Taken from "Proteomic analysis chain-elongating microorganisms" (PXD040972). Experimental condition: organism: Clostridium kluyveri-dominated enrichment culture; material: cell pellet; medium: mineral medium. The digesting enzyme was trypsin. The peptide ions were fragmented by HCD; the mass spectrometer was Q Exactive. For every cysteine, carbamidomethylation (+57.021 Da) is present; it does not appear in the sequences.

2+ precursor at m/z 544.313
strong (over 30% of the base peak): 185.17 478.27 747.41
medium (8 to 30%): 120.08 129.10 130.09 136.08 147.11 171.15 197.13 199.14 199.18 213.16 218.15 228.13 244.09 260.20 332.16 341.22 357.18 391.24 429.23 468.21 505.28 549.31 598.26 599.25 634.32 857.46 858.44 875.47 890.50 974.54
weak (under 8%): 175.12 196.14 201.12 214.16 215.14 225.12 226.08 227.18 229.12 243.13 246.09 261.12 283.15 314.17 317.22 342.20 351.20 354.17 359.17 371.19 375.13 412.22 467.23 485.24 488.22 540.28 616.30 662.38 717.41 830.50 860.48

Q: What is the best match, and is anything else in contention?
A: IVQLENMLK
Probability correct: 99%

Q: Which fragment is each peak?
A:
185.17 a2
747.41 y6
858.44 y7-NH3
875.47 y7
147.11 y1
129.10 y1-H2O
213.16 b2
634.32 y5
505.28 y4
260.20 y2
130.09 y1-NH3
357.18 internal LEN
857.46 y7-H2O
974.54 y8
228.13 internal VQ
429.23 y7-H2O^2
391.24 y3
244.09 internal EN
341.22 b3
375.13 internal ENM
488.22 internal LENM
359.17 internal NML
246.09 internal NM
225.12 internal LE-H2O
215.14 internal LE-CO
226.08 internal EN-H2O
243.13 internal LE
371.19 internal QLE

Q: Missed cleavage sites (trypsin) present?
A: There are none.

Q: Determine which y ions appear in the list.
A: y1, y2, y3, y4, y5, y6, y7 and y8.

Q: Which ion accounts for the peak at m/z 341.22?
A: The peak at m/z 341.22 is b3: the first 3 residues (IVQ), charge 1+.